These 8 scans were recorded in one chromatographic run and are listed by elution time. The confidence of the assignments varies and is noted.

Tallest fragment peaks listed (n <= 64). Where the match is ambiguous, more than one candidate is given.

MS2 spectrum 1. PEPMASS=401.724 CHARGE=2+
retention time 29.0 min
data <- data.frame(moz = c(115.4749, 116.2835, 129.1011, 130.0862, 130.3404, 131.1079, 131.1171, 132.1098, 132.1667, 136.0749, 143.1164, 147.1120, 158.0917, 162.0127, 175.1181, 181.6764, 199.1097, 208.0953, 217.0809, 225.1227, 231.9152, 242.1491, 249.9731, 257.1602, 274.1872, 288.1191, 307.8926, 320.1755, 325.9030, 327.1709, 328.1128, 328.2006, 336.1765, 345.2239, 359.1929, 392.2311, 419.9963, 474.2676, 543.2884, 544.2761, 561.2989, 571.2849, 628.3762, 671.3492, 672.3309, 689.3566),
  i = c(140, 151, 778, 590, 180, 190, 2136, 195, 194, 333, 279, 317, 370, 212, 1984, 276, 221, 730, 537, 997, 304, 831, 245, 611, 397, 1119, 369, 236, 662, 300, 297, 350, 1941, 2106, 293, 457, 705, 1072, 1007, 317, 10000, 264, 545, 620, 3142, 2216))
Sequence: LQSEAVR - confident, 99%
Formula: C33H59N11O12; Calculated monoisotopic mass: 801.4345 Da; Observed mass: 801.433 Da
Peak assignments:
175.1181: y1
274.1872: y2
345.2239: y3
474.2676: y4
561.2989: y5
689.3566: y6
242.1491: b2
158.0917: y1-NH3
257.1602: y2-NH3
328.2006: y3-NH3
543.2884: y5-H2O
544.2761: y5-NH3
671.3492: y6-H2O
672.3309: y6-NH3
336.1765: y6-H2O²⁺
225.1227: b2-NH3
217.0809: internal SE
288.1191: internal SEA

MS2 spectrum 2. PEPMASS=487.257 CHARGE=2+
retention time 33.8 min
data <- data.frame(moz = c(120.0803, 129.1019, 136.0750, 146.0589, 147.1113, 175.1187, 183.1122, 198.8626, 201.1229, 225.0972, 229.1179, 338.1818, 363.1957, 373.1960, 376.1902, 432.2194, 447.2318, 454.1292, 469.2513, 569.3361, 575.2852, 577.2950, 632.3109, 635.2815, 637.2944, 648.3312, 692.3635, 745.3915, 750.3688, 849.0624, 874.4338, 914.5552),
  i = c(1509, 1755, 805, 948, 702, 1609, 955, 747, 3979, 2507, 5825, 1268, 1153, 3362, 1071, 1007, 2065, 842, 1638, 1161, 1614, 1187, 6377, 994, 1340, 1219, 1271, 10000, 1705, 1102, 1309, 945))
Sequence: VELGQASNR - confident, 99%
Formula: C39H68N14O15; Calculated monoisotopic mass: 972.4989 Da; Observed mass: 972.499 Da
Peak assignments:
175.1187: y1
376.1902: y3
447.2318: y4
575.2852: y5
632.3109: y6
745.3915: y7
373.1960: y7²⁺
874.4338: y8
229.1179: b2
201.1229: a2

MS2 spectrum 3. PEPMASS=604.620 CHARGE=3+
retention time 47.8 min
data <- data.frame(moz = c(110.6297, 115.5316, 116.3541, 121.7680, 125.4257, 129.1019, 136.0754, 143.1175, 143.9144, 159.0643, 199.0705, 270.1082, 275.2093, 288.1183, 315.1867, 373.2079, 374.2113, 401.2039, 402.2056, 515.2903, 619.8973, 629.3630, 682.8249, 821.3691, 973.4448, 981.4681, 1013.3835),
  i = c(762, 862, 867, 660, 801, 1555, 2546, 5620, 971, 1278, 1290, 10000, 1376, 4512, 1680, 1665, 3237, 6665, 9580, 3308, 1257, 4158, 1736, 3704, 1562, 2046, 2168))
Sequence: GIYDDKFNDDPGAEKK - probable, 90%
Formula: C79H118N20O29; Calculated monoisotopic mass: 1810.8374 Da; Observed mass: 1810.838 Da
Peak assignments:
275.2093: y2
629.3630: y6
315.1867: y6²⁺
973.4448: y9
821.3691: y14²⁺
129.1019: y1-H2O
515.2903: y5-NH3
143.1175: a2
270.1082: internal DPG
136.0754: imm. Y

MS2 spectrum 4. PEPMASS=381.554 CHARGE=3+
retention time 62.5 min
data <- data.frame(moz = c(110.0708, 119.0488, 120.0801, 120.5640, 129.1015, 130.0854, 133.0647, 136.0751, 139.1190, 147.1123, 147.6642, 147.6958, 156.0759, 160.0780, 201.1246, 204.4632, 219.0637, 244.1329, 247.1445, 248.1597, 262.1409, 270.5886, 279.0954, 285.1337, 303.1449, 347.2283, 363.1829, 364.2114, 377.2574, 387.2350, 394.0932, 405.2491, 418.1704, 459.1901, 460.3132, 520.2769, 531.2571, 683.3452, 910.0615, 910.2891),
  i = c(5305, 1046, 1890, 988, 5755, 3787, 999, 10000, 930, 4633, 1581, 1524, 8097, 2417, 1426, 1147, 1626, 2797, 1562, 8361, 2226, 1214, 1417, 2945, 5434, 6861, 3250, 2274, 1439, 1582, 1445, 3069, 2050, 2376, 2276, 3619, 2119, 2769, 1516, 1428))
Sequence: KLYDYLVTK - confident, 99%
Formula: C55H87N11O15; Calculated monoisotopic mass: 1141.6383 Da; Observed mass: 1141.640 Da
Peak assignments:
147.1123: y1
248.1597: y2
347.2283: y3
460.3132: y4
405.2491: b3
520.2769: b4
683.3452: b5
129.1015: y1-H2O
130.0854: y1-NH3
387.2350: b3-H2O
377.2574: a3
201.1246: internal VT
279.0954: internal YD
136.0751: imm. Y

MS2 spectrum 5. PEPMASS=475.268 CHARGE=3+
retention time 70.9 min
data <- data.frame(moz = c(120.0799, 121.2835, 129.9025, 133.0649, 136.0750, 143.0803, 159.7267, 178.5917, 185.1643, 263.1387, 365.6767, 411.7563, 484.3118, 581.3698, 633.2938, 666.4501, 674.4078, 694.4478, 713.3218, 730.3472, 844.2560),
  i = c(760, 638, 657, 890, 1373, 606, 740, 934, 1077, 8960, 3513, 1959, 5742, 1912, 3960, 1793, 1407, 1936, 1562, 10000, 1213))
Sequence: KIEIPLPNEQSR - probable, 90%
Formula: C62H106N18O20; Calculated monoisotopic mass: 1422.7831 Da; Observed mass: 1422.782 Da
Peak assignments:
633.2938: y5
730.3472: y6
365.6767: y6²⁺
484.3118: b4
581.3698: b5
694.4478: b6
713.3218: y6-NH3
666.4501: a6

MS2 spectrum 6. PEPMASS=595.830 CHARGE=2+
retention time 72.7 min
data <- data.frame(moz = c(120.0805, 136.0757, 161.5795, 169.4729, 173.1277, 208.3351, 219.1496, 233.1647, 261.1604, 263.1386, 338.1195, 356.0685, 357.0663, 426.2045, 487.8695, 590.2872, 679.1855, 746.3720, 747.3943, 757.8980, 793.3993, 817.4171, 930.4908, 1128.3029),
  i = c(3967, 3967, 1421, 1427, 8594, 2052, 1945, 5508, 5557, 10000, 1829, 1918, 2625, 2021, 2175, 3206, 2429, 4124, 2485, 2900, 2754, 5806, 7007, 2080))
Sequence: FLIAGVGQETR - probable, 90%
Formula: C53H87N15O16; Calculated monoisotopic mass: 1189.6455 Da; Observed mass: 1189.645 Da
Peak assignments:
590.2872: y5
746.3720: y7
817.4171: y8
930.4908: y9
261.1604: b2
233.1647: a2
120.0805: imm. F

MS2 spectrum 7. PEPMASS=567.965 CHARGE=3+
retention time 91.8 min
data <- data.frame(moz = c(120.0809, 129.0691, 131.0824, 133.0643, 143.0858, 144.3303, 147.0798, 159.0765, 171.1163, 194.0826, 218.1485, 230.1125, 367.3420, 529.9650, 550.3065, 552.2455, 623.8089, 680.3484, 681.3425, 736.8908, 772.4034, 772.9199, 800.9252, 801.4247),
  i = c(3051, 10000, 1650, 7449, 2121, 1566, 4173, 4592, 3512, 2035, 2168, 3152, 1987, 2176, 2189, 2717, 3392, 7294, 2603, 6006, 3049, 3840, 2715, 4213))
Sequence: TGAIIDEEVRDWVAK - probable, 90%
Formula: C75H120N20O25; Calculated monoisotopic mass: 1700.8733 Da; Observed mass: 1700.873 Da
Peak assignments:
218.1485: y2
623.8089: y10²⁺
680.3484: y11²⁺
736.8908: y12²⁺
772.4034: y13²⁺
800.9252: y14²⁺
159.0765: b2
230.1125: b3
131.0824: a2
801.4247: y14²⁺ isotope

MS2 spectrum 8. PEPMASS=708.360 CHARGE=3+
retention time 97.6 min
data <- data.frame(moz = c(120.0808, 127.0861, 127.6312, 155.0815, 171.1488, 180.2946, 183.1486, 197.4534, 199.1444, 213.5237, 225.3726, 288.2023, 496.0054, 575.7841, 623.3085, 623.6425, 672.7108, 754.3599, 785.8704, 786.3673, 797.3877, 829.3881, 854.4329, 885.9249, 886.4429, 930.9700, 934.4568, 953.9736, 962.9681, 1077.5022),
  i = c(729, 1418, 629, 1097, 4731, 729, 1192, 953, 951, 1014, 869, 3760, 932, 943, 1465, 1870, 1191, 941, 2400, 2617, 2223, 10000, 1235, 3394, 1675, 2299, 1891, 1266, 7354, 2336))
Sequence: VVGPISGADLHGMLEM(+15.99)PDLR - possible, 50% or VVGPISGADLHGM(+15.99)LEMPDLR - possible, 40%
Observed mass: 2122.058 Da
Peak assignments (best match):
288.2023: y2
1077.5022: y9
785.8704: y14²⁺
829.3881: y15²⁺
885.9249: y16²⁺
934.4568: y17²⁺
623.3085: y17³⁺
962.9681: y18²⁺
199.1444: b2
797.3877: y15-CH4SO²⁺
930.9700: y18-CH4SO²⁺
171.1488: a2
127.0861: internal GP-CO
155.0815: internal GP
623.6425: y17³⁺ isotope
786.3673: y14²⁺ isotope

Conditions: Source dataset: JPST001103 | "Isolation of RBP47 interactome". In terms of species, the sample is from Arabidopsis thaliana. Sample details: material: leaf; extract: anti-GFP immunoprecipitate, on-bead tryptic digest. Digestion was done with trypsin. The spectra were recorded on LTQ Orbitrap.